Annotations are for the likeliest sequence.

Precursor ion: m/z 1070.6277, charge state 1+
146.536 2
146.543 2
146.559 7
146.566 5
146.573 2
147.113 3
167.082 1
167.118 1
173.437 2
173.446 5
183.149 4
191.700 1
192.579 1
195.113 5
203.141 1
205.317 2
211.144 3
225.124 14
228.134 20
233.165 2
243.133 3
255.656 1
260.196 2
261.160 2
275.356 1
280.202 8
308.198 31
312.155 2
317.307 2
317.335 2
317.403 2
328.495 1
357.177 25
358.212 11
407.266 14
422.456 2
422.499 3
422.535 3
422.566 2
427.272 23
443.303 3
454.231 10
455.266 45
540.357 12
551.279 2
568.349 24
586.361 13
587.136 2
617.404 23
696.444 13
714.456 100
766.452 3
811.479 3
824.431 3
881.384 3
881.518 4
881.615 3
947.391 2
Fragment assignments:
* 147.11 = y1 +K
* 260.20 = y2 +L
* 407.27 = y3 +F
* 617.40 = y5 +PI
* 714.46 = y6 +P
* 243.13 = b2 +[+42.0106]-SL
* 357.18 = b3 +N
* 454.23 = b4 +P
* 551.28 = b5 +P
* 811.48 = y7-NH3
* 308.20 = int PPI
* 358.21 = int PIF
* 455.27 = int PPIF
* 568.35 = int PPIFL
Leading candidate: [+42.0106]-SLNPPIFLK
Estimated confidence: 99%
Elemental formula: C52H83N11O13 | Precursor error: +3.0 ppm | Matched intensity: 60% | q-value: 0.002 | Source protein: tRNA-uridine aminocarboxypropyltransferase 1 (DTWD1, Q8N5C7) | Taxon: Homo sapiens | Observed mass: 1069.620 Da | Order not fixed by the main ion series: S1-L2

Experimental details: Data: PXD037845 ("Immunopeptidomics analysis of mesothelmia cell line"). The sample originates from Homo sapiens. Measurement was carried out with no protease digestion. Spectra from Orbitrap Fusion.